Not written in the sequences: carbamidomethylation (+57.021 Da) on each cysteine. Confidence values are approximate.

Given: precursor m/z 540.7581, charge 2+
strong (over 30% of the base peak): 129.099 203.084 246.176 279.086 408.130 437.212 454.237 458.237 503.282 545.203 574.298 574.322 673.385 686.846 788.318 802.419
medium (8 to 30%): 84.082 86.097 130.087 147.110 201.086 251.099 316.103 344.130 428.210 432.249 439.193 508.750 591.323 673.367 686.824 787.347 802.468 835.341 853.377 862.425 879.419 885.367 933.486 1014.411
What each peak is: imm(K-NH3) at 84.082; y1-NH3 at 130.087; b2 at 279.086; b3-CH4SO at 344.130; b3 at 408.130; y4 at 432.249; y9-H2O(2+) at 458.237; y5 at 503.282; y6 at 574.322; y7 at 673.385; b8 at 835.341; y9 at 933.486
Best hit: M[Oxidation]MEVAAADVK - fairly confident / MM[Oxidation]EVAAADVK - doubtful
Positional isomers that this scan does not fully resolve.
Formula: C44H77N11O16S2
Theoretical neutral mass: 1079.4991 Da
Matched intensity: 30%
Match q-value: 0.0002
Protein match: Cytosolic non-specific dipeptidase (CNDP2, Q96KP4)
Protein positions: 44-53
Species: Homo sapiens
Neutral mass: 1079.502 Da

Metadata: The sample was sourced from Homo sapiens. Recorded for this sample: material: induced pluripotent stem cells; strain: 32R1-P32. The digesting enzyme was trypsin. Analysis was carried out on TripleTOF 5600.